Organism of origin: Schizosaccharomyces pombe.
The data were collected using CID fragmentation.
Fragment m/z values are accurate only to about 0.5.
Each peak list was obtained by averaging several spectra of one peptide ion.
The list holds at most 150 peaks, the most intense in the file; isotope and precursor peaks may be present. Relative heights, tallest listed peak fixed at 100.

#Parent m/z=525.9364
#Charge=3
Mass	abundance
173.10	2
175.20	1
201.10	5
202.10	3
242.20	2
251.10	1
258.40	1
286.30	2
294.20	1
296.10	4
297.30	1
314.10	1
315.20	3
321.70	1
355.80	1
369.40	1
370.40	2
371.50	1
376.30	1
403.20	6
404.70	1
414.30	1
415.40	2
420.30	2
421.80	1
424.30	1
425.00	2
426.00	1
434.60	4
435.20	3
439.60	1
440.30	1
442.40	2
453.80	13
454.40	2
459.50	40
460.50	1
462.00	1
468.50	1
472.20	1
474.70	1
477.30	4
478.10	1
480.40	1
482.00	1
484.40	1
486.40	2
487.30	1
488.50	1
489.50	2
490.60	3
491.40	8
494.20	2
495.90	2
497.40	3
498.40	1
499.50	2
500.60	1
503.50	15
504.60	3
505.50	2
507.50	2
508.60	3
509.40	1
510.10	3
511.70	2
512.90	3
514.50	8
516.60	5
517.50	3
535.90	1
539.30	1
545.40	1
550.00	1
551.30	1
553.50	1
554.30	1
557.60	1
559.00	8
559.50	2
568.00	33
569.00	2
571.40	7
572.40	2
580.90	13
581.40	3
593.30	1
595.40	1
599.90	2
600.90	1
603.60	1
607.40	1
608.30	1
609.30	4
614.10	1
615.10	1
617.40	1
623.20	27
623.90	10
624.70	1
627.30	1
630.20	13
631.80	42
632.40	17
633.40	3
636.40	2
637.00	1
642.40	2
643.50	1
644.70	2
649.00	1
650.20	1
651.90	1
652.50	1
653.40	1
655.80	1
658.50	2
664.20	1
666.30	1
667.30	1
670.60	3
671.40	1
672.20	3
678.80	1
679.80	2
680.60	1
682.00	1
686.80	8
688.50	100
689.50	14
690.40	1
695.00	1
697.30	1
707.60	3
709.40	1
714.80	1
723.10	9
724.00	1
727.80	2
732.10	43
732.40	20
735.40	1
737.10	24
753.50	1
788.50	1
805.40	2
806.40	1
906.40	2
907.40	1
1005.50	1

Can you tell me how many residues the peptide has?
Residues: 13.

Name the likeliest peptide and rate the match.
1. LSIQEVTYAHC[+57.0215]VR - near certain

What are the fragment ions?
mz,ion
688.50,y11++
732.10,y12++
631.80,y10++
459.50,y11+++
568.00,y9++
623.20,y10-H2O++ or y10-NH3++
503.50,y8++ or b9++
453.80,y7++
723.10,y12-H2O++
403.20,y6++
201.10,b2
670.60,b6
642.40,y5
173.10,a2
442.40,b4
671.40,b6 isotope
643.50,y5 isotope